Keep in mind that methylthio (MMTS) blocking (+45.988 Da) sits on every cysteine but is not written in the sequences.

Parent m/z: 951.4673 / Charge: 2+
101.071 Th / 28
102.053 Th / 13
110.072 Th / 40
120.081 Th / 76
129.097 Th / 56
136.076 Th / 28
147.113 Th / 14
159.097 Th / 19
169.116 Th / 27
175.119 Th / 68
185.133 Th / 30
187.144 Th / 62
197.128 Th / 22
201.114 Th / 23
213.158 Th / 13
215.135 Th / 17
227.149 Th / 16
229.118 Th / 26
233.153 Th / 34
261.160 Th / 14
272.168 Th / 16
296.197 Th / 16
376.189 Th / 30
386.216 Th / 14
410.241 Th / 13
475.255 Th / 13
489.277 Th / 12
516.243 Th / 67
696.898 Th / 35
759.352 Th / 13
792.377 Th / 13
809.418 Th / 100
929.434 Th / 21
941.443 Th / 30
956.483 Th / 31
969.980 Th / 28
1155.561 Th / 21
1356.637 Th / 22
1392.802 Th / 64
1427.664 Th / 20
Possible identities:
#1 DLFVANSQAFPPVPEDR, 0.90
Elemental formula: C86H128N22O27; Calculated monoisotopic mass: 1900.9319 Da; Matched intensity: 44%; Cleavages seen: 8 of 16; Taxon: Gallus gallus
Fragment ions:
m/z 809.42: y7+
m/z 120.08: immonium F
m/z 175.12: y1+
m/z 516.24: y4+
m/z 956.48: y8+
m/z 376.19: b3+
m/z 101.07: immonium Q
m/z 229.12: b2+
m/z 1356.64: y12+
m/z 197.13: PV internal
m/z 929.43: b9-NH3+
m/z 261.16: LF internal
m/z 792.38: y7-NH3+
m/z 475.26: b4+

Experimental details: The sample originates from Gallus gallus. The sample: strain: specific-pathogen-free White Leghorn; material: spleen; time: 4 days post-infection. Enzymatic digestion was performed using trypsin. The spectra were recorded on Q Exactive.